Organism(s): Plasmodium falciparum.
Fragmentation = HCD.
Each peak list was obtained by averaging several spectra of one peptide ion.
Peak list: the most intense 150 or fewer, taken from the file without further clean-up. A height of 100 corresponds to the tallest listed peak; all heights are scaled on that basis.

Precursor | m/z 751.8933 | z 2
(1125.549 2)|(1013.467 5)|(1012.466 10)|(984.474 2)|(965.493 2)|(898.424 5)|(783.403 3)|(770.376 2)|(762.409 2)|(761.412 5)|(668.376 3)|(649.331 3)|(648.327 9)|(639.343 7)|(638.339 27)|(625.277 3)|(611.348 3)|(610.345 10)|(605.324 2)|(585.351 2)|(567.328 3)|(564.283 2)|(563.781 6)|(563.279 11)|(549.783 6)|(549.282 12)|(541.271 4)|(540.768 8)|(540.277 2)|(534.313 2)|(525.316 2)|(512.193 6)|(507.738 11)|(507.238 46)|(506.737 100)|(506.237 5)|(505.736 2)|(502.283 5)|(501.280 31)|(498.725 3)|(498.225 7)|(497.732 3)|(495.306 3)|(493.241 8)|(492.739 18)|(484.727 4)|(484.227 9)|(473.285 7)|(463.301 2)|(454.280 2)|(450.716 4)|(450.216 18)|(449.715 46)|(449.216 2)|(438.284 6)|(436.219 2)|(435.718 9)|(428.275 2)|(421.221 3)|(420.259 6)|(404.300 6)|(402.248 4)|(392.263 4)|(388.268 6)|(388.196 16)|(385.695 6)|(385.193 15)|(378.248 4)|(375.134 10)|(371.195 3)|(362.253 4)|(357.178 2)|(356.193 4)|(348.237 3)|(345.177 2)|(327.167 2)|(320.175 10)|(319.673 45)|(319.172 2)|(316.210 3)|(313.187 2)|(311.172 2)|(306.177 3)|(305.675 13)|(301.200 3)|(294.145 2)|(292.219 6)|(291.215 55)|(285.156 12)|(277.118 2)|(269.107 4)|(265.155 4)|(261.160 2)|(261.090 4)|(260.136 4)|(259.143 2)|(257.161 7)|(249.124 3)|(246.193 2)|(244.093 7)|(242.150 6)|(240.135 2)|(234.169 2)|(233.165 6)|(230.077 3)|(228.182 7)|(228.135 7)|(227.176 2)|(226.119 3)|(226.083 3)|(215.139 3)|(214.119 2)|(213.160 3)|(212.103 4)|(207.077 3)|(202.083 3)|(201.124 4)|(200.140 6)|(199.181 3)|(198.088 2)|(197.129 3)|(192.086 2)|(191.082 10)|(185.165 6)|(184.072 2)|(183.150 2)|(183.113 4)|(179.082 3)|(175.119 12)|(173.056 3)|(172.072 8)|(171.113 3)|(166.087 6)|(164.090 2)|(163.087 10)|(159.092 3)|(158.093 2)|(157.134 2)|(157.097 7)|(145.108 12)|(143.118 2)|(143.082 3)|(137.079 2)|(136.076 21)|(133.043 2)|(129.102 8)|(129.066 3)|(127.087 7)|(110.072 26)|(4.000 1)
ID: (+144.10)-DQIHMENIIVF (99%)
PTMs: an iTRAQ 4-plex tag on the N-terminus
Formula: C65[13C]3H107N16[15N]O19S
Calculated mass: 1501.7721 Da
Matched intensity: 49%
Bond coverage: 10 of 10
Interpreted peaks: 110.072 [H immonium] | 145.108 [intact tag] | 166.087 [y1] | 185.165 [internal IV-CO] | 199.181 [internal II-CO] | 200.140 [internal NI-CO] | 213.160 [internal IV] | 226.083 [internal EN-H2O] | 227.176 [internal II] | 228.135 [internal NI] | 242.150 [internal QI] | 244.093 [internal EN] | 260.136 [b1] | 261.090 [internal ME] | 265.155 [y2] | 269.107 [internal HM] | 357.178 [internal ENI] | 375.134 [internal MEN] | 385.193 [b5++] | 385.695 [b5++ isotope] | 388.196 [b2] | 449.715 [b6++] | 450.216 [b6++ isotope] | 450.716 [b6++ 2nd isotope] | 473.285 [a3] | 497.732 [b7-H2O++] | 498.225 [b7-NH3++] | 498.725 [b7-NH3++ isotope] | 501.280 [b3] | 502.283 [b3 isotope] | 506.737 [b7++] | 507.238 [b7++ isotope] | 507.738 [b7++ 2nd isotope] | 512.193 [internal HMEN] | 563.279 [b8++] | 563.781 [b8++ isotope] | 564.283 [b8++ 2nd isotope] | 610.345 [a4] | 611.348 [a4 isotope] | 638.339 [b4] | 639.343 [b4 isotope] | 898.424 [b6] | 984.474 [a7] | 1012.466 [b7] | 1013.467 [b7 isotope] | 1125.549 [b8]